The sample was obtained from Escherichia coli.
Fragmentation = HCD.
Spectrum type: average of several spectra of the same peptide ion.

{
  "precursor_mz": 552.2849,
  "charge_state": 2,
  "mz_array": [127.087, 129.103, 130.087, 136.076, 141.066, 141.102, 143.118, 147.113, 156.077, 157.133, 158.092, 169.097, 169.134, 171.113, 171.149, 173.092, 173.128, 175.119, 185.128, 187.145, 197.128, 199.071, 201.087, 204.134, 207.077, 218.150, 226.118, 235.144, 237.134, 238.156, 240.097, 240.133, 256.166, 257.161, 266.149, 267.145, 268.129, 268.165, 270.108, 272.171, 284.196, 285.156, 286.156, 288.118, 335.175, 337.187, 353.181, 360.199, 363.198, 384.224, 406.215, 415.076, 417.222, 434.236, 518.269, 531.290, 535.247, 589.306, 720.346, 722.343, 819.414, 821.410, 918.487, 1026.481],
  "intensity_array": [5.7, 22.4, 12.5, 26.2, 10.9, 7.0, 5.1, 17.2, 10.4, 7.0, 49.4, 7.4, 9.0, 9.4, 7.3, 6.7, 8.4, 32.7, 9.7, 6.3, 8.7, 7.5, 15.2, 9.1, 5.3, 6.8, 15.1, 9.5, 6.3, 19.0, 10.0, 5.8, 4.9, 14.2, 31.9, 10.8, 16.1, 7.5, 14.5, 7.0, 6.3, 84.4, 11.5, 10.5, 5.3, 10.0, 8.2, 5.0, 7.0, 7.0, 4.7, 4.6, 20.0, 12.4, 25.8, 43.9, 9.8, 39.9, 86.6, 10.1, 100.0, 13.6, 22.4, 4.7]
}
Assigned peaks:
175.119  y1+ +R
360.199  y4+ +GAG
417.222  y5+ +G
518.269  y6+ +T
589.306  y7+ +A
720.346  y8+ +M
819.414  y9+ +V
918.487  y10+ +V
285.156  b3+ +NAV
384.224  b4+ +V
267.145  b3-H2O+
268.129  b3-NH3+
158.092  a2+
257.161  a3+
143.118  int AV-CO
171.113  int AV
173.092  int AT
286.156  b3+ isotope
Suggested sequence: NAVVMATGGAGR
Confidence in the match: 99%
Other possibilities: n/a
PTMs: none | Cleavages seen: 8 of 11 | Source protein: Fumarate reductase flavoprotein subunit (frdA, P00363) | Position in protein: 187-198 | Residues the ladder does not order: N1-A2, G9-G11